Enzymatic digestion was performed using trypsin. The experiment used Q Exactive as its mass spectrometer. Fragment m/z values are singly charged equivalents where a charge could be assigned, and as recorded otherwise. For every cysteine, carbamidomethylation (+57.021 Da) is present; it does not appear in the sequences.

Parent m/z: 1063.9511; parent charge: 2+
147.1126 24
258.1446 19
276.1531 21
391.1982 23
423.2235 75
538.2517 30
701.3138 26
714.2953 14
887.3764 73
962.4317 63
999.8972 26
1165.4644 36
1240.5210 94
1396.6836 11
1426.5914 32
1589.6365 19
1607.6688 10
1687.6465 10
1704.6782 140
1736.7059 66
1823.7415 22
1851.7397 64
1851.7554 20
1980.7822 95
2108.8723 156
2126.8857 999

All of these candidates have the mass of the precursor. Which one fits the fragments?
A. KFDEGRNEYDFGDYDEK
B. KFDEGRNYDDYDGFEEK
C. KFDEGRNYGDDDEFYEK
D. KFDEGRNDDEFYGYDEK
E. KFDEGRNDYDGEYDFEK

KFDEGRNDYDGEYDFEK, labeled E.

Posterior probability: 99%
Marked peaks: 147.1126 (y1) | 258.1446 (y2-H2O) | 276.1531 (y2) | 391.1982 (b3) | 423.2235 (y3) | 538.2517 (y4) | 701.3138 (y5) | 887.3764 (y7) | 962.4317 (b8) | 999.8972 (y16²⁺) | 1165.4644 (y9) | 1240.5210 (b10) | 1426.5914 (b12) | 1589.6365 (b13) | 1607.6688 (y13) | 1687.6465 (b14-NH3) | 1704.6782 (b14) | 1736.7059 (y14) | 1823.7415 (a15) | 1851.7397 (b15) | 1980.7822 (b16) | 2126.8857 (prec)